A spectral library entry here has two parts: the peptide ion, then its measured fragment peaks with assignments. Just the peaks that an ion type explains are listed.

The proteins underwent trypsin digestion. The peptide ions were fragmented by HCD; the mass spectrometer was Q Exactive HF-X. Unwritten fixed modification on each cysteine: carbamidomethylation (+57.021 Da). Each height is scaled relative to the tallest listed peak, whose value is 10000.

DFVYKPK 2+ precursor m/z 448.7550
* 235.111   10000 [a2]
* 244.169   4861 [y2]
* 129.104   3591 [y1-H2O]
* 634.402   3335 [y5]
* 263.107   3311 [b2]
* 535.332   3000 [y4]
* 120.083   1810 [imm(F)]
* 226.158   1013 [y2-H2O]
* 372.266   1009 [y3]
* 147.115   813 [y1]
* 292.170   770 [internal-YK]
* 219.153   605 [internal-FV-CO]
* 136.078   500 [imm(Y)]
* 391.240   423 [y6^2]
* 362.175   362 [b3]
* 130.088   327 [y1-NH3]
* 317.704   305 [y5^2]
* 263.141   270 [internal-VY]
* 235.148   228 [internal-VY-CO]
* 247.148   203 [internal-FV]
* 354.257   162 [y3-H2O]
* 245.097   148 [b2-H2O]
Confidence: 0.99